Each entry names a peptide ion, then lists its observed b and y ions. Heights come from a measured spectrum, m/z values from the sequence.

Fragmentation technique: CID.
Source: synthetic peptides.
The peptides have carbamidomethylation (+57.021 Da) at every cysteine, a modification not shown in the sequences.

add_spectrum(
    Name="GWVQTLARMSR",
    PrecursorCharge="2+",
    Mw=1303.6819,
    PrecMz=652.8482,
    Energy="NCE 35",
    Mz=np.array([244.108, 262.151, 310.668, 343.176, 367.211, 393.191, 417.734, 456.756, 471.235, 481.764, 522.276, 531.298, 549.293, 565.792, 572.283, 620.330, 624.338, 685.367, 733.414, 756.404, 834.461, 912.505, 962.520, 1043.546, 1061.588, 1130.578]),
    relInt=np.array([92, 9, 3, 23, 8, 33, 11, 6, 6, 20, 14, 53, 9, 9, 12, 36, 100, 5, 12, 5, 17, 32, 14, 21, 12, 61]),
    ion=["b2", "y2", "y5++", "b3", "y6++", "y3", "y7++", "b8++", "b4", "y8++", "b9++", "y9++", "y4", "b10++", "b5", "y5", "y10++", "b6", "y6", "b7", "y7", "b8", "y8", "b9", "y9", "b10"]
)

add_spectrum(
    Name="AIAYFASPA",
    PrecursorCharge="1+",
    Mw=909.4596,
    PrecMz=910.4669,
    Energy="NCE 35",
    Mz=np.array([492.245, 566.297, 637.334, 655.309, 724.366, 726.346, 821.419]),
    relInt=np.array([2, 8, 19, 8, 100, 3, 4]),
    ion=["y5", "b5", "b6", "y6", "b7", "y7", "b8"]
)

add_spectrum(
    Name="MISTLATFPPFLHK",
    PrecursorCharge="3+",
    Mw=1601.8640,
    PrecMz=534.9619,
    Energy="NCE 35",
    Mz=np.array([245.132, 284.172, 369.719, 397.256, 433.212, 443.253, 493.777, 529.295, 585.837, 617.333, 636.361, 641.377, 679.877, 718.380, 736.419, 738.430, 885.498]),
    relInt=np.array([14, 2, 12, 2, 1, 3, 1, 10, 3, 1, 4, 3, 100, 2, 31, 15, 2]),
    ion=["b2", "y2", "y6++", "y3", "b4", "y7++", "y8++", "y9++", "y10++", "b6", "y11++", "y5", "y12++", "b7", "y13++", "y6", "y7"]
)

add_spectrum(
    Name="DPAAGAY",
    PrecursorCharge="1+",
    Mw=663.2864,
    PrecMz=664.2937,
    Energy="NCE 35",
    Mz=np.array([284.124, 310.140, 355.161, 381.177, 412.183, 452.214, 483.220, 549.267]),
    relInt=np.array([7, 1, 15, 4, 15, 2, 100, 1]),
    ion=["b3", "y3", "b4", "y4", "b5", "y5", "b6", "y6"]
)

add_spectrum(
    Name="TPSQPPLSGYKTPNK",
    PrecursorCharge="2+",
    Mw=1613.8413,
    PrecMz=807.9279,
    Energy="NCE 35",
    Mz=np.array([261.156, 286.140, 358.208, 414.198, 459.256, 511.251, 552.806, 587.351, 601.332, 608.304, 629.327, 665.362, 677.854, 708.878, 721.388, 734.875, 750.414, 757.404, 894.468, 1007.552, 1028.505, 1104.605, 1156.600, 1201.658, 1257.647, 1329.716, 1416.748]),
    relInt=np.array([1, 1, 10, 18, 6, 1, 2, 4, 51, 2, 3, 6, 2, 27, 4, 3, 6, 10, 8, 2, 3, 14, 5, 100, 8, 2, 3]),
    ion=["y2", "b3", "y3", "b4", "y4", "b5", "y10++", "y5", "y11++", "b6", "b12++", "y12++", "b13++", "y13++", "b7", "b14++", "y6", "y14++", "y8", "y9", "b10", "y10", "b11", "y11", "b12", "y12", "y13"]
)

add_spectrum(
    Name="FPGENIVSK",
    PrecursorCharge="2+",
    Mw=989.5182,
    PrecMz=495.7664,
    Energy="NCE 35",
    Mz=np.array([234.145, 245.128, 333.213, 422.232, 431.193, 446.297, 560.340, 658.320, 689.383, 746.404, 757.388, 843.457, 844.420]),
    relInt=np.array([5, 6, 2, 100, 3, 2, 4, 2, 2, 31, 3, 8, 4]),
    ion=["y2", "b2", "y3", "y8++", "b4", "y4", "y5", "b6", "y6", "y7", "b7", "y8", "b8"]
)

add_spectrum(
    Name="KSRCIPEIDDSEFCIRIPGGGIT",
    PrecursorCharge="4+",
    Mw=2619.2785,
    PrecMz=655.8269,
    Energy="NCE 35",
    Mz=np.array([501.267, 669.652, 707.347, 715.833, 777.712, 796.719, 834.414]),
    relInt=np.array([4, 2, 23, 1, 2, 39, 100]),
    ion=["y6", "b16+++", "b17+++", "b12++", "b20+++", "b21+++", "b22+++"]
)

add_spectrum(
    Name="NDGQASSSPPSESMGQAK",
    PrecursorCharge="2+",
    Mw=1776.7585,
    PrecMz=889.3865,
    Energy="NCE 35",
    Mz=np.array([403.230, 415.157, 486.194, 534.270, 573.226, 621.302, 660.258, 746.341, 747.290, 750.345, 774.852, 832.365, 837.377, 934.430, 1028.428, 1031.483, 1118.515, 1157.471, 1205.547, 1292.579, 1363.616, 1375.543, 1560.623, 1631.660]),
    relInt=np.array([3, 2, 4, 2, 3, 8, 3, 2, 13, 3, 7, 2, 1, 6, 1, 100, 23, 4, 17, 18, 10, 2, 2, 2]),
    ion=["y4", "b4", "b5", "y5", "b6", "y6", "b7", "y15++", "b8", "y7", "y16++", "y17++", "y8", "y9", "b11", "y10", "y11", "b12", "y12", "y13", "y14", "b14", "b16", "b17"]
)

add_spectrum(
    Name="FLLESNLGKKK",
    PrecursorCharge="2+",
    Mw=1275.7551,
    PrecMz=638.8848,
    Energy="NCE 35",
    Mz=np.array([261.160, 275.208, 374.244, 387.745, 403.303, 452.267, 460.324, 501.785, 503.286, 508.809, 565.351, 573.408, 590.318, 687.451, 704.361, 774.483, 817.445, 874.467, 903.526, 1002.562, 1016.610, 1129.694, 1130.657]),
    relInt=np.array([35, 9, 9, 6, 3, 7, 17, 8, 8, 97, 44, 11, 4, 19, 9, 79, 9, 3, 73, 13, 100, 6, 44]),
    ion=["b2", "y2", "b3", "y7++", "y3", "y8++", "y4", "b9++", "b4", "y9++", "y10++", "y5", "b5", "y6", "b6", "y7", "b7", "b8", "y8", "b9", "y9", "y10", "b10"]
)

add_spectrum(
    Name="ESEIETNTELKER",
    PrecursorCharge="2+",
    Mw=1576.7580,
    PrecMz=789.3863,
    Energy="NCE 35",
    Mz=np.array([304.162, 346.124, 432.257, 459.209, 495.764, 545.341, 560.286, 588.251, 616.828, 674.383, 681.349, 689.299, 724.865, 775.431, 803.342, 889.474, 904.389, 990.521, 1033.432, 1119.564, 1146.516, 1232.648, 1274.611, 1361.691, 1403.654]),
    relInt=np.array([9, 14, 17, 5, 8, 32, 17, 4, 48, 15, 28, 3, 37, 25, 1, 40, 2, 100, 5, 89, 4, 15, 1, 2, 9]),
    ion=["y2", "b3", "y3", "b4", "y8++", "y4", "y9++", "b5", "y10++", "y5", "y11++", "b6", "y12++", "y6", "b7", "y7", "b8", "y8", "b9", "y9", "b10", "y10", "b11", "y11", "b12"]
)

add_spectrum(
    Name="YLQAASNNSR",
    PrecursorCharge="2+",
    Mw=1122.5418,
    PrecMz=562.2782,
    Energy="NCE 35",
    Mz=np.array([175.119, 262.151, 277.155, 289.138, 324.657, 376.194, 405.213, 424.204, 476.250, 480.746, 490.237, 547.287, 577.269, 634.320, 648.306, 719.343, 748.362, 847.402, 862.405, 949.437]),
    relInt=np.array([2, 7, 25, 1, 3, 12, 42, 57, 36, 14, 39, 53, 95, 19, 75, 100, 6, 63, 6, 3]),
    ion=["y1", "y2", "b2", "y5++", "y6++", "y3", "b3", "y8++", "b4", "y9++", "y4", "b5", "y5", "b6", "y6", "y7", "b7", "y8", "b8", "b9"]
)